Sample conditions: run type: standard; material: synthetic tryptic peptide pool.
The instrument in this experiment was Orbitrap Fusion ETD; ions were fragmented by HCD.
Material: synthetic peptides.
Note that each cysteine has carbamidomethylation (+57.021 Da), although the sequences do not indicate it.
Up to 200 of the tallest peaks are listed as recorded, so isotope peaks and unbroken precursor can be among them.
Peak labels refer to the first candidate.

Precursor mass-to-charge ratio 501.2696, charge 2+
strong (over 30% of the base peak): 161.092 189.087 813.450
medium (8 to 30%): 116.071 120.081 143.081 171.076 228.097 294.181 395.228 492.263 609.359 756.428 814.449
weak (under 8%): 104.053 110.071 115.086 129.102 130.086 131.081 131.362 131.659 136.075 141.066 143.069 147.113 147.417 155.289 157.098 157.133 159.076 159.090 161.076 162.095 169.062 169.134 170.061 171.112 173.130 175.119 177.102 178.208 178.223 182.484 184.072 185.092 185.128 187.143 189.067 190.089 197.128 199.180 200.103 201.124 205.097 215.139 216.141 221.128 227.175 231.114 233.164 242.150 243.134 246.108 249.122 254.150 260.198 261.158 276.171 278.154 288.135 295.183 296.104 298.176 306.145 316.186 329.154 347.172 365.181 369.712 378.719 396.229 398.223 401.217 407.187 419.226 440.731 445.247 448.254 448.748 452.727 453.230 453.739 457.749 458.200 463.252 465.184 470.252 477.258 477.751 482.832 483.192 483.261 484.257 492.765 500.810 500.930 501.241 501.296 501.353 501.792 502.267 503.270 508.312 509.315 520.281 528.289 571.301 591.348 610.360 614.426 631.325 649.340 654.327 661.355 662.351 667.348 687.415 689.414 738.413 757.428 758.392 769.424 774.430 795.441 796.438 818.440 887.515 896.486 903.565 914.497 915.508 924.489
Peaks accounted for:
147.11  y1 +K
294.18  y2 +F
395.23  y3 +T
508.31  y4 +L
609.36  y5 +T
756.43  y6 +F
378.72  y6++
813.45  y7 +G
914.50  y8 +T
457.75  y8++
189.09  b2 +ST
246.11  b3 +G
129.10  y1-H2O
130.09  y1-NH3
276.17  y2-H2O
591.35  y5-H2O
738.41  y6-H2O
369.71  y6-H2O++
795.44  y7-H2O
398.22  y7-H2O++
896.49  y8-H2O
448.75  y8-H2O++
171.08  b2-H2O
228.10  b3-H2O
161.09  a2
492.26  p-H2O++
131.08  internal-TG-CO
141.07  internal-TG-H2O
159.08  internal-TG
177.10  internal-GF-CO
187.14  internal-TL-CO
197.13  internal-TL-H2O
205.10  internal-GF
215.14  internal-TL
221.13  internal-FT-CO
231.11  internal-FT-H2O
249.12  internal-FT
288.14  internal-TGF-H2O
298.18  internal-TLT-H2O
306.15  internal-TGF
316.19  internal-TLT
407.19  internal-TGFT
419.23  internal-GFTL
463.25  internal-FTLT
120.08  imm(F)
162.10  a2 isotope
190.09  b2 isotope
216.14  internal-TL isotope
295.18  y2 isotope
396.23  y3 isotope
492.77  p-H2O++ isotope
509.32  y4 isotope
610.36  y5 isotope
757.43  y6 isotope
796.44  y7-H2O isotope
814.45  y7 isotope
915.51  y8 isotope
Interpretation: STGFTLTFK
Estimated confidence: firm, 99%
Next best: none in contention
Modifications: none; Formula: C47H72N10O14; Error: +1.7 ppm; Intensity explained: 73%; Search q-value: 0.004; Observed mass: 1000.525 Da